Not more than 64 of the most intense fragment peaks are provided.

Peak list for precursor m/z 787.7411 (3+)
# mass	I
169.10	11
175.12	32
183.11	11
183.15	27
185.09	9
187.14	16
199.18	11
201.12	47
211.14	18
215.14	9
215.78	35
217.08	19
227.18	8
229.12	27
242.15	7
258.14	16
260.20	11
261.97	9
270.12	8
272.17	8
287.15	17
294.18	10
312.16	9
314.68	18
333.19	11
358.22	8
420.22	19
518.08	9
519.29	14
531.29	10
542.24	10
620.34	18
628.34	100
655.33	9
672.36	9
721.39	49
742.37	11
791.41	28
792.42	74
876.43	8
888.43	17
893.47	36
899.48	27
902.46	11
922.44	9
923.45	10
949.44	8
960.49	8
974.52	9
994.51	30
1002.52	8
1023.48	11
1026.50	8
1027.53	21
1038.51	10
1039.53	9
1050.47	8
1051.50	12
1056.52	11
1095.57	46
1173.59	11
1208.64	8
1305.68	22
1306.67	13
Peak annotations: 175.12: y1, 287.15: a2, 333.19: y3, 358.22: PFL internal, 420.22: y4, 519.29: y5, 542.24: b4-NH3, 620.34: y6, 655.33: b5-NH3, 672.36: b5, 721.39: y7, 792.42: y8, 876.43: y9-NH3, 888.43: b7, 893.47: y9, 994.51: y10, 1038.51: b9-H2O, 1056.52: b9, 1095.57: y11, 1208.64: y12, 1305.68: y13
Putative peptide: QWPFLSEPAPITTTATTVSSAR - 0.99
Modifications: none
Molecular formula: C106H165N27O34
Monoisotopic mass: 2360.2012 Da
Precursor error: +0.1 ppm
Intensity explained: 40%
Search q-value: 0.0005
Protein's organism: Danio rerio
Observed mass: 2360.201 Da
Stretches of unproven order: Q1-L5, S6-E7, P8-A9, S20-A21

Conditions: Organism of origin: Danio rerio. Protein digestion was performed with trypsin. MS instrument: Q Exactive HF. The software merged each recognised isotope cluster into one peak at charge 1.